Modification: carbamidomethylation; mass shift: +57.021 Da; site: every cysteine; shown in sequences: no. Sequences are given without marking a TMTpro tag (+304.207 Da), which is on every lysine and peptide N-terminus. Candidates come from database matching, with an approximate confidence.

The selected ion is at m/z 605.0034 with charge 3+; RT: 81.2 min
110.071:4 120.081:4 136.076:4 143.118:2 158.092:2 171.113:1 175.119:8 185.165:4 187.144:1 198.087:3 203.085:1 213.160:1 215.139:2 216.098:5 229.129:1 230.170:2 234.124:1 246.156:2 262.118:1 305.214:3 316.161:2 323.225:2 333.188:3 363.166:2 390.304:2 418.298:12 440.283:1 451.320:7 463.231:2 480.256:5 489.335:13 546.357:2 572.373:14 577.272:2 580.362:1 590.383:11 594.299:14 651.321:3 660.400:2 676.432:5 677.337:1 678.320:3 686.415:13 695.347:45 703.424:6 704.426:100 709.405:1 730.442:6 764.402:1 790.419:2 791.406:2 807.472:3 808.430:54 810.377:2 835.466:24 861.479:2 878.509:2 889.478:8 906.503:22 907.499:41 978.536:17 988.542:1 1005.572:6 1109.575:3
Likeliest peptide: LATNMAVITNFSAR, 0.99
Chemical formula: C73[13C]7H134N20[15N]2O23S
Cleavages seen: 13 of 13
Protein: Vacuolar protein sorting-associated protein 51 homolog (Vps51, A6HZC7)
Residues: 139-152
Order taken from the database: none
Peak labels:
704.43: b4
808.43: y7
695.35: y6
907.50: y8
835.47: b5
906.50: b6
978.54: y9
594.30: y5
572.37: b3-18
489.34: b2
686.42: b4-18
418.30: b1
590.38: b3
889.48: b6-17
175.12: y1
1005.57: b7
480.26: y4
676.43: a4
216.10: int(TN)
120.08: immonium F
185.17: int(VI-28)
807.47: a5
333.19: y3
305.21: intact tag
198.09: int(TN-18)
1109.58: y10
678.32: y6-17
577.27: y5-17
791.41: y7-17
246.16: y2
316.16: y3-17
143.12: int(AV-28)
158.09: y1-17
878.51: a6
463.23: y4-17
790.42: y7-18
390.30: a1
363.17: int(TNF)
215.14: int(IT)
988.54: b7-17
677.34: y6-18
229.13: y2-17
262.12: int(NF)
187.14: int(IT-28)
171.11: int(AV)
234.12: int(NF-28)
213.16: int(VI)
203.09: int(MA)

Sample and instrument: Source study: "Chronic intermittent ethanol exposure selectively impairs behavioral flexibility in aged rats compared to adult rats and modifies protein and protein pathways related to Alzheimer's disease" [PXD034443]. organism=Rattus norvegicus. Digestion was done with trypsin. Mass spectrometer: Q Exactive HF.